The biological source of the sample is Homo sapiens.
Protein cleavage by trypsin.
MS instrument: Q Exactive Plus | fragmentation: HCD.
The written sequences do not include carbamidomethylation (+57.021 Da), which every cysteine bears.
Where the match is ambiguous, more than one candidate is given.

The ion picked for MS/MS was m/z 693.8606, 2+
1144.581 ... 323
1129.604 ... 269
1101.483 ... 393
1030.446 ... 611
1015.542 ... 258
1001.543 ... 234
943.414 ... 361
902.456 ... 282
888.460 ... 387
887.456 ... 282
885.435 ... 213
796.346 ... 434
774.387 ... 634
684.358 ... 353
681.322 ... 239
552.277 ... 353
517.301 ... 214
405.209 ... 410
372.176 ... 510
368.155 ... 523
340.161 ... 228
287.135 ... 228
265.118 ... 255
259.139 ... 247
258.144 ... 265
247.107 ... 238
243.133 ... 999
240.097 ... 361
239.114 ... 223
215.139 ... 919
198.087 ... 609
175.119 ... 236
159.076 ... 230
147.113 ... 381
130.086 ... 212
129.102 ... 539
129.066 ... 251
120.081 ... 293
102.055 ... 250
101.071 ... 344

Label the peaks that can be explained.
147.113 = y1 +K; 517.301 = y4 +LEQ; 902.456 = y7 +QEQ; 1015.542 = y8 +L; 1144.581 = y9 +E; 243.133 = b2 +IE; 372.176 = b3 +E; 129.102 = y1-H2O; 130.086 = y1-NH3; 258.144 = y2-NH3; 885.435 = y7-NH3; 215.139 = a2; 101.071 = immonium Q; 102.055 = immonium E

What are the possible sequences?
- IEELQEQLEQK | confident
Likely interfering peptide: GTGAASFDEFGNSK, charge 2, m/z 694.31; its peaks: 159.076 = b2; 287.135 = b4; 405.209 = y4; 552.277 = y5; 681.322 = y6; 796.346 = y7; 943.414 = y8; 1030.446 = y9; 1101.483 = y10